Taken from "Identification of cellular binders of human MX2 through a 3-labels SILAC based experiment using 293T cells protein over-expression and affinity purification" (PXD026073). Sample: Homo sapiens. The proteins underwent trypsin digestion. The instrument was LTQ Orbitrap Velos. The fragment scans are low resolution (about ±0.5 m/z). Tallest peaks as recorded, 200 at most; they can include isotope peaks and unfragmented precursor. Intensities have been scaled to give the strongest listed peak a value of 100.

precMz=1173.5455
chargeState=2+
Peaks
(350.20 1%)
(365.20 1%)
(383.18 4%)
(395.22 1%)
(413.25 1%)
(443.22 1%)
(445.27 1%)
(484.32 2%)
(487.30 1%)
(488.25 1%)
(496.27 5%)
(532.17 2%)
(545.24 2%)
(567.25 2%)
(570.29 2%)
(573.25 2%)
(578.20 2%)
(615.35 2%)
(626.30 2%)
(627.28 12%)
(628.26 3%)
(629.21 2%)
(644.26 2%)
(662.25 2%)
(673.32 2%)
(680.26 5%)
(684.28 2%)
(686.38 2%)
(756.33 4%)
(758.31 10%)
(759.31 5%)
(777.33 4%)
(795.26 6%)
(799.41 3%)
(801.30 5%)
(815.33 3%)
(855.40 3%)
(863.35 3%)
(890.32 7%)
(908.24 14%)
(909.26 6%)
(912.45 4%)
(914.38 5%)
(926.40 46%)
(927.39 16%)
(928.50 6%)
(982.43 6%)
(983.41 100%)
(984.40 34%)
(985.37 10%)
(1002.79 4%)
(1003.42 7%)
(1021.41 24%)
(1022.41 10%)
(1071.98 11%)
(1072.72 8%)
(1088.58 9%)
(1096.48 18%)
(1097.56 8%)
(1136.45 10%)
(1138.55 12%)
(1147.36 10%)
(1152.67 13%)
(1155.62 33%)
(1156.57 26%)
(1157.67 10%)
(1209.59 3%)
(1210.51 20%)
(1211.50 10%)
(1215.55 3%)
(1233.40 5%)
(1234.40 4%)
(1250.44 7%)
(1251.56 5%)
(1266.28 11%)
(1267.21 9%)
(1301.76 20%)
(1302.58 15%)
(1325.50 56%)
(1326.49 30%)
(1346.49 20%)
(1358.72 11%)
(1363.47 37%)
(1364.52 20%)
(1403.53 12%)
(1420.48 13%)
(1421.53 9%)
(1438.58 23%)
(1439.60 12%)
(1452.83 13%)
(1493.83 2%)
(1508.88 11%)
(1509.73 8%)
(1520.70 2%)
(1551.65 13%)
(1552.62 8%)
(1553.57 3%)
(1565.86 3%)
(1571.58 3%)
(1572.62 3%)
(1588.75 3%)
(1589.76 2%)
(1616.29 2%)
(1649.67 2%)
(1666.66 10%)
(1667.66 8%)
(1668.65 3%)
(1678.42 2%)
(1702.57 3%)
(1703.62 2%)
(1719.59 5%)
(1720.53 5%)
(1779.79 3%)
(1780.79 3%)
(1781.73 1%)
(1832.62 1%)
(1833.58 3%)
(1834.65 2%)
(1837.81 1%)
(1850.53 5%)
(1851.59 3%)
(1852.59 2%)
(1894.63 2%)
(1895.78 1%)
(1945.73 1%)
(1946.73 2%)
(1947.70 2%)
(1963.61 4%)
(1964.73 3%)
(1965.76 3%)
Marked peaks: y9 983.41 | y12 1325.50 | y8 926.40 | b12 1363.47 | y9 iso1 984.40 | y12 iso1 1326.49 | b9 1021.41 | y13 1438.58 | y11 1210.51 | b12 iso1 1364.52 | b12-NH3 1346.49 | y10 1096.48 | y8 iso1 927.39 | b8 908.24 | y14 1551.65 | b13 1420.48 | y13 iso1 1439.60 | y5 627.28 | b13-NH3 1403.53 | y6 758.31 | b9 iso1 1022.41 | y11 iso1 1211.50 | b10 1136.45 | y15 1666.66 | b13 iso1 1421.53 | y14 iso1 1552.62 | y10 iso1 1097.56 | y15 iso1 1667.66 | b11 1250.44 | b9-H2O 1003.42 | b7 795.26 | b16 1719.59 | y4 496.27 | b16 iso1 1720.53 | b11 iso1 1251.56 | b6 680.26 | b11-NH3 1233.40 | y6 iso1 759.31 | b7-H2O 777.33 | y3 383.18 | b11-NH3 iso1 1234.40 | y16 1779.79 | b16-NH3 1702.57 | y16 iso1 1780.79 | y5 iso1 628.26 | b15 1588.75 | b15-NH3 1571.58 | b15-NH3 iso1 1572.62 | b6-H2O 662.25 | b15 iso1 1589.76 | b18-NH3 1946.73 | b16-NH3 iso1 1703.62 | b18-NH3 iso1 1947.70
Call: GC[+57.0215]FSDLDLIDNLGPAMMLSDR[+6.0201] (99%)
Modifications: carbamidomethylation on C2 and a heavy SILAC label on R21; Calculated mass: 2345.0797 Da; Bond coverage: 13 of 20; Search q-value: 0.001; Protein match: Nuclear pore complex protein Nup85 (NUP85, Q9BW27); Position in protein: 514-534; Species: Homo sapiens